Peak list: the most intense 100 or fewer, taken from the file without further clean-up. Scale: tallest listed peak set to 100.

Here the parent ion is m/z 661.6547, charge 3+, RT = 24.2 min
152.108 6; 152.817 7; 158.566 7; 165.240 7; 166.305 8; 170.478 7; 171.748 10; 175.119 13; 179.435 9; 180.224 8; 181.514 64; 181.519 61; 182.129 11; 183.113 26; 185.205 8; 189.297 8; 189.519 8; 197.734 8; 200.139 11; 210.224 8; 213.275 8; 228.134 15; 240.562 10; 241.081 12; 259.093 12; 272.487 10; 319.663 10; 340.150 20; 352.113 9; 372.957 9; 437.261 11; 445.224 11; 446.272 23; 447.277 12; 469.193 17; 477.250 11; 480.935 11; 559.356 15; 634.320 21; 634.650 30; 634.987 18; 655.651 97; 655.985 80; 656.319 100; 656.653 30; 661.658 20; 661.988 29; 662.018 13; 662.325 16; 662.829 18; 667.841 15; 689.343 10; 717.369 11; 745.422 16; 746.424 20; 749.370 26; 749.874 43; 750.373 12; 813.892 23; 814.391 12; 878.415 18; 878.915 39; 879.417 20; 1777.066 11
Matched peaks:
656.32  parent-H2O+++ 13C2
655.65  parent-H2O+++
655.99  parent-H2O+++ 13C
749.87  y13++ 13C
656.65  parent-H2O+++ 13C3
661.99  parent+++ 13C
749.37  y13++
813.89  y14++
446.27  y4
340.15  b3-NH3
661.66  parent+++
878.42  y15++
469.19  b4-NH3
662.33  parent+++ 13C2
745.42  y7
228.13  b2
667.84  y12++
559.36  y5
175.12  y1
750.37  y13++ 13C2
447.28  y4 13C
814.39  y14++ 13C
717.37  y13-CH4SO++
437.26  y8++
200.14  a2
Proposed sequence: QVEEYNEAM[Oxidation]KGEIAVTR
P(correct): 99%
Mods: oxidation on M9
Formula: C83H135N23O31S
Theoretical neutral mass: 1981.9415 Da
Error: +0.4 ppm
Bond coverage: 9 of 16
Order not shown by the fragments: Q1-V2, N6-M9, G11-E12, A14-T16

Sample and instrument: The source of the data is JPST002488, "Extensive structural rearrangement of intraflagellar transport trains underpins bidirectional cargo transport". Source species: Chlamydomonas reinhardtii. Experimental condition: strain: CC-4422 (dhc1b-3, mt+); genotype: dhc1b-3 temperature-sensitive dynein-2 heavy chain mutant; material: cilia; treatment: 34 °C for 10 hours, in situ DSSO cross-linking; medium: Tris-acetate-phosphate (TAP); extract: DSSO cross-linked peptides, size exclusion chromatography fraction; fraction: SEC C4. Digestion of the proteins employed trypsin. The instrument in this experiment was Orbitrap Eclipse.